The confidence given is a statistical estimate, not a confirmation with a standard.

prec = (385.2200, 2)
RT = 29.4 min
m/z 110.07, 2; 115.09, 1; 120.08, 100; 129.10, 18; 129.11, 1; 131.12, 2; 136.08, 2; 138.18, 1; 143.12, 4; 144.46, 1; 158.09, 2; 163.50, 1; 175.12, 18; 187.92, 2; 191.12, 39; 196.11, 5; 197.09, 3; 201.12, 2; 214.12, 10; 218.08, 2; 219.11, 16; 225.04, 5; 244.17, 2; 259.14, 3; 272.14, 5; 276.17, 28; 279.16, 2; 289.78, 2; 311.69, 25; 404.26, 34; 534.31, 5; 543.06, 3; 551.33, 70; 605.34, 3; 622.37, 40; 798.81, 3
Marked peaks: 175.12 is y1 | 276.17 is y2 | 404.26 is y3 | 551.33 is y4 | 622.37 is y5 | 311.69 is y5++ | 219.11 is b2 | 158.09 is y1-NH3 | 259.14 is y2-NH3 | 534.31 is y4-NH3 | 605.34 is y5-NH3 | 191.12 is a2 | 120.08 is immonium F
Rank 1: FAFKTR (almost certain)
Modified residues: none
Monoisotopic mass: 768.4283 Da
Mass error: -3.6 ppm
Cleavages seen: 5 of 5
Source protein: Tubulin-specific chaperone C (TBCC, Q15814)
Position in protein: 137-142
Order not fixed by the main ion series: none

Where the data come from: The sample analysed here came from Homo sapiens. Cleaved with trypsin. The spectra were recorded with HCD fragmentation.